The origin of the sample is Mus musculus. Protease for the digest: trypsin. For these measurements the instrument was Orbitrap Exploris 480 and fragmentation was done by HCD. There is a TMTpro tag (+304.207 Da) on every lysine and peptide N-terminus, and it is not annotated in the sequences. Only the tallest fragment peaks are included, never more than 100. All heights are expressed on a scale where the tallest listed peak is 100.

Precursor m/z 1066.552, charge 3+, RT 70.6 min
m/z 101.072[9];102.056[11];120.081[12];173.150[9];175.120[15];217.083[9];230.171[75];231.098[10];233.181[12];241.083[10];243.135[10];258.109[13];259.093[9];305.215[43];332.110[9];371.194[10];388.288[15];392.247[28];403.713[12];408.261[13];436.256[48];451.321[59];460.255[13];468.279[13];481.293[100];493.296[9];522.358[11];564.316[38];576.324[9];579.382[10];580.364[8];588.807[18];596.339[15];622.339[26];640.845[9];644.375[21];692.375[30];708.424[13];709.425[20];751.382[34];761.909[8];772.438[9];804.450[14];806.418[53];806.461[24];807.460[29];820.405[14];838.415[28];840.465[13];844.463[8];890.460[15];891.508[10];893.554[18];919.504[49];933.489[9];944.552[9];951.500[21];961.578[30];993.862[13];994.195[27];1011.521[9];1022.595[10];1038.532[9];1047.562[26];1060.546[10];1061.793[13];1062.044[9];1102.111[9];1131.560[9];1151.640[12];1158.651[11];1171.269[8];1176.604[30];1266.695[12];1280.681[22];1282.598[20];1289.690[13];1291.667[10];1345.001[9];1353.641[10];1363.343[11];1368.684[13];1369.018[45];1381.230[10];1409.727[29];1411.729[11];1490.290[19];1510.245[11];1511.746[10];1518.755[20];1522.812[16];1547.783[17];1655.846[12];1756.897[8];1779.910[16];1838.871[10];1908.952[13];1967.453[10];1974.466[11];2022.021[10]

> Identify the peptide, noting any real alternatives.
#1 MQQNIQELEEQLEEEESARQK [0.99]

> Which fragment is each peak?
{"101.072": "Imm-Q", "102.056": "Imm-E", "305.215": "intact tag", "371.194": "internal IQE", "408.261": "a1", "436.256": "b1", "451.321": "y1", "564.316": "b2", "576.324": "y7(2+)", "579.382": "y2", "640.845": "y8(2+)", "692.375": "b3", "761.909": "y10(2+)", "806.418": "b4", "890.460": "y12(2+)", "891.508": "a5", "893.554": "y5", "919.504": "b5", "1011.521": "y14(2+)", "1022.595": "y6", "1047.562": "b6", "1060.546": "parent-18(3+)", "1131.560": "y16-17(2+)", "1151.640": "y7", "1176.604": "b7", "1280.681": "y8", "1289.690": "b8", "1409.727": "y9", "1522.812": "y10", "1547.783": "b10", "1779.910": "y12", "1908.952": "y13"}

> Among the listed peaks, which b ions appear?
b1, b2, b3, b4, b5, b6, b7, b8 and b10.

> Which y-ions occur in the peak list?
y1, y2, y5, y6, y7, y8, y9, y10, y12, y13 and y14.